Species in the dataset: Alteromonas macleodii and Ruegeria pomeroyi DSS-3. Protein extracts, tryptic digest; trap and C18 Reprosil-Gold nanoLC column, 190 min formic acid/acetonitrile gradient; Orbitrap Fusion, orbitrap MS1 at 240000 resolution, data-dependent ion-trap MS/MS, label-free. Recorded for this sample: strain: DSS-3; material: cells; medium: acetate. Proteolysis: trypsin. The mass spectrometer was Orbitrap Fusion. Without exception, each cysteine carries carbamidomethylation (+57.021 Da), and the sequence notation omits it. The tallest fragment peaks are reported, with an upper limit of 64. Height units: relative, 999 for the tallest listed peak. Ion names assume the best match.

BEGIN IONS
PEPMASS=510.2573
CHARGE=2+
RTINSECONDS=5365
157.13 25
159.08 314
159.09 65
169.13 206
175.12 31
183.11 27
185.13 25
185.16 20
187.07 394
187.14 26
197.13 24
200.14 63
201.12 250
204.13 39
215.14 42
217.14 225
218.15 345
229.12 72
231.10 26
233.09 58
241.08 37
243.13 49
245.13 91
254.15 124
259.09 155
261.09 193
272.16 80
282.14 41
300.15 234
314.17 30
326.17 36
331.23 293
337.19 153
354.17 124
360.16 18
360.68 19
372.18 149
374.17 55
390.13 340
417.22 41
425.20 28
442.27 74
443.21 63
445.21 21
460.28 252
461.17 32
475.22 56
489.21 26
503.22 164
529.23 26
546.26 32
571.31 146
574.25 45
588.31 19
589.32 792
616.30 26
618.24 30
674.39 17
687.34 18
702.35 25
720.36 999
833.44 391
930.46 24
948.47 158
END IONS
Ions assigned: 218.15 = y2 +AK, 331.23 = y3 +L, 460.28 = y4 +E, 589.32 = y5 +E, 720.36 = y6 +M, 360.68 = y6(2+), 833.44 = y7 +L, 417.22 = y7(2+), 948.47 = y8 +D, 187.07 = b2 +AD, 300.15 = b3 +L, 200.14 = y2-H2O, 201.12 = y2-NH3, 442.27 = y4-H2O, 571.31 = y5-H2O, 702.35 = y6-H2O, 930.46 = y8-H2O, 282.14 = b3-H2O, 159.08 = a2, 272.16 = a3, 157.13 = internal LA-CO, 185.13 = internal LA, 215.14 = internal EL-CO, 217.14 = internal LM-CO, 229.12 = internal DL, 231.10 = internal EE-CO, 233.09 = internal ME-CO, 241.08 = internal EE-H2O, 243.13 = internal EL, 245.13 = internal LM, 259.09 = internal EE, 261.09 = internal ME, 314.17 = internal ELA, 354.17 = internal EEL-H2O, 360.16 = internal DLM, 372.18 = internal EEL, 374.17 = internal LME, 390.13 = internal MEE, 443.21 = internal EELA, 503.22 = internal LMEE
Peptide: ADLMEELAK [0.99]
PTMs: none
Molecular formula: C43H74N10O16S
Calculated mass: 1018.5005 Da
Precursor mass error: -0.4 ppm
Explained intensity: 86%
Backbone bonds with an ion: 7 of 8
Organism: Ruegeria pomeroyi
Order not fixed by the main ion series: A8-K9